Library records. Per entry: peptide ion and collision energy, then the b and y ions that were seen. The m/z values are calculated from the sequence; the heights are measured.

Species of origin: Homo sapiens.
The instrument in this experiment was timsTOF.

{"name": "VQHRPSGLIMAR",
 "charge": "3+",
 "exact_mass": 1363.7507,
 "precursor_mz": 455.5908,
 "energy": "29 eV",
 "mass": [569.32, 633.35, 377.20, 844.47, 490.28, 521.29, 560.31, 603.36, 381.70, 660.39, 494.79, 438.25, 705.38, 875.48, 261.15, 246.16, 500.79, 747.42, 762.40, 353.19, 988.57, 365.19],
 "int": [100, 38, 23, 20, 18, 12, 12, 12, 11, 11, 10, 10, 9, 9, 8, 7, 7, 6, 6, 6, 6, 5],
 "ion": ["y10²⁺", "y11²⁺", "y3", "y8", "y4", "b4", "b10²⁺", "y5", "b7²⁺", "y6", "b9²⁺", "b8²⁺", "b6", "b8", "b4²⁺", "y2", "y9²⁺", "y7", "b7", "b6²⁺", "b9", "b3"]}

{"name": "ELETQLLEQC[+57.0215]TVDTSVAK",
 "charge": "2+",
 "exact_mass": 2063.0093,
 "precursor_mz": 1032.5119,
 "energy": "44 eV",
 "mass": [719.39, 404.25, 1084.55, 956.49, 1345.63, 1350.66, 980.47, 827.45, 372.18, 714.37, 601.28, 1108.53, 317.22, 473.22, 620.33, 1237.57, 505.30, 820.44, 218.15, 1463.74],
 "int": [100, 76, 73, 72, 70, 64, 59, 55, 49, 47, 45, 44, 42, 41, 36, 31, 30, 25, 22, 19],
 "ion": ["y7", "y4", "b9", "b8", "b11", "y12", "y9", "b7", "b3", "b6", "b5", "y10", "y3", "b4", "y6", "y11", "y5", "y8", "y2", "y13"]}

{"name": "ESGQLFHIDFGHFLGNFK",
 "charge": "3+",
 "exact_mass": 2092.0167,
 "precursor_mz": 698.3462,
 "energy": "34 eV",
 "mass": [533.78, 460.24, 578.33, 846.44, 716.36, 843.41, 900.43, 431.73, 408.22, 684.82, 982.49, 647.83, 465.25, 910.47, 1691.87, 1294.66, 294.18, 938.98, 1066.55, 514.25, 862.46, 591.29, 515.25, 725.40, 789.90, 1027.48, 662.31, 912.46, 1174.55, 919.48, 402.16, 1231.57, 1181.57, 799.37],
 "int": [100, 60, 60, 47, 43, 36, 36, 36, 34, 33, 32, 32, 31, 30, 28, 26, 24, 23, 22, 22, 21, 20, 19, 19, 16, 16, 16, 14, 14, 13, 11, 11, 10, 9],
 "ion": ["y9²⁺", "y8²⁺", "y5", "y14²⁺", "y12²⁺", "b15²⁺", "b16²⁺", "y7²⁺", "y3", "b12²⁺", "y17²⁺", "y11²⁺", "y4", "y15²⁺", "y14", "y11", "y2", "y16²⁺", "y9", "b9²⁺", "y7", "y10²⁺", "b5", "y6", "y13²⁺", "b9", "b6", "b8", "b10", "y8", "b4", "b11", "y10", "b7"]}

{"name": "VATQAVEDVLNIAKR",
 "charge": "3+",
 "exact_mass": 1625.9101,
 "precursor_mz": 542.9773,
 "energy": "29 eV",
 "mass": [244.17, 471.26, 487.34, 529.30, 570.32, 303.21, 1057.60, 913.46],
 "int": [100, 79, 72, 67, 65, 58, 56, 23],
 "ion": ["y4²⁺", "b5", "y4", "y9²⁺", "b6", "y2", "y9", "b9"]}